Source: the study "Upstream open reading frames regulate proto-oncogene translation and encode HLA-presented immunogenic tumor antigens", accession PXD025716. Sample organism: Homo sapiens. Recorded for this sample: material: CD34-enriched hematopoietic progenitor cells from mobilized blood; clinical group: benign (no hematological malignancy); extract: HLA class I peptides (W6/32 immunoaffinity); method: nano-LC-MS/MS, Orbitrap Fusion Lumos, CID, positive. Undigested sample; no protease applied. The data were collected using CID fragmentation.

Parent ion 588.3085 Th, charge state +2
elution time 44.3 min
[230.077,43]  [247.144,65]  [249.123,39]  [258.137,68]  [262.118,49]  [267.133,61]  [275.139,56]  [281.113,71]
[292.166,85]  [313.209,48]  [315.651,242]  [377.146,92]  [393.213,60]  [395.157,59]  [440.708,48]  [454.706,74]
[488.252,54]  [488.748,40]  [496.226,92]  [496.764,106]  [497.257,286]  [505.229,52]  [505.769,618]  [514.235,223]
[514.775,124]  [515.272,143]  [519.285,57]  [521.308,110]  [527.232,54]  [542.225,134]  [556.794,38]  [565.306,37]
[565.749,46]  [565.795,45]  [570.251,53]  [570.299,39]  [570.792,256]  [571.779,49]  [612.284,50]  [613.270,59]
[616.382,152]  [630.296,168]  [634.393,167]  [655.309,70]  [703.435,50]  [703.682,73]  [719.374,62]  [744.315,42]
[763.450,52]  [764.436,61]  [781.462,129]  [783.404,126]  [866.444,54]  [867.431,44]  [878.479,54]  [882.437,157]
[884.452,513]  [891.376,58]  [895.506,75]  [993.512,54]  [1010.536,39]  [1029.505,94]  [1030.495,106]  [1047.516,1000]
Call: KYTKIFNDF (prob. 99%)
Formula: C57H82N12O15
Precursor error: +0.2 ppm
Matched intensity: 62%
Backbone bonds with an ion: 8 of 8
Protein match: Zinc finger MYND domain-containing protein 11 (ZMYND11, Q15326)
Taxon: Homo sapiens
Annotated peaks: 230.077 [internal ND], 262.118 [internal FN], 275.139 [b2-NH3], 281.113 [y2], 292.166 [b2], 377.146 [y3-H2O], 393.213 [b3], 395.157 [y3], 496.764 [b8-H2O 2+], 497.257 [b8-NH3 2+], 505.769 [b8 2+], 521.308 [b4], 542.225 [y4], 616.382 [b5-H2O], 634.393 [b5], 655.309 [y5], 763.450 [b6-H2O], 764.436 [b6-NH3], 781.462 [b6], 783.404 [y6], 866.444 [y7-H2O], 867.431 [y7-NH3], 878.479 [b7-NH3], 884.452 [y7], 895.506 [b7], 993.512 [b8-NH3], 1010.536 [b8], 1029.505 [y8-H2O], 1030.495 [y8-NH3], 1047.516 [y8]